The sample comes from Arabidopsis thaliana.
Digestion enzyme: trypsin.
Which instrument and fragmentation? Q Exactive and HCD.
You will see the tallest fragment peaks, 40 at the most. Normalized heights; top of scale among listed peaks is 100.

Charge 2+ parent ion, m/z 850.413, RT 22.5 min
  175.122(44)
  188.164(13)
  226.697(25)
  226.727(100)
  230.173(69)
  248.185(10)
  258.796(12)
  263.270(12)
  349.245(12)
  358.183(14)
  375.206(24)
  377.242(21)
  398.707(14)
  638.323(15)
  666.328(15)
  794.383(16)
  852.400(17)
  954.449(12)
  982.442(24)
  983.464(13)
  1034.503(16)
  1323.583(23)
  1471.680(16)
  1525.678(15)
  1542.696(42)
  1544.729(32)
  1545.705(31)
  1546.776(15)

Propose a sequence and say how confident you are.
1) [TMT6plex]-FC[Carbamidomethyl]EQGMLTEAER: 99%

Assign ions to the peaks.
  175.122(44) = y1
  188.164(13) = n/a
  226.697(25) = n/a
  226.727(100) = n/a
  230.173(69) = tag ion
  248.185(10) = n/a
  258.796(12) = n/a
  263.270(12) = n/a
  349.245(12) = a1
  358.183(14) = y3-NH3
  375.206(24) = y3
  377.242(21) = b1
  398.707(14) = n/a
  638.323(15) = a3
  666.328(15) = b3
  794.383(16) = b4
  852.400(17) = n/a
  954.449(12) = a6
  982.442(24) = b6
  983.464(13) = n/a
  1034.503(16) = y9
  1323.583(23) = y11
  1471.680(16) = n/a
  1525.678(15) = b11
  1542.696(42) = n/a
  1544.729(32) = n/a
  1545.705(31) = n/a
  1546.776(15) = n/a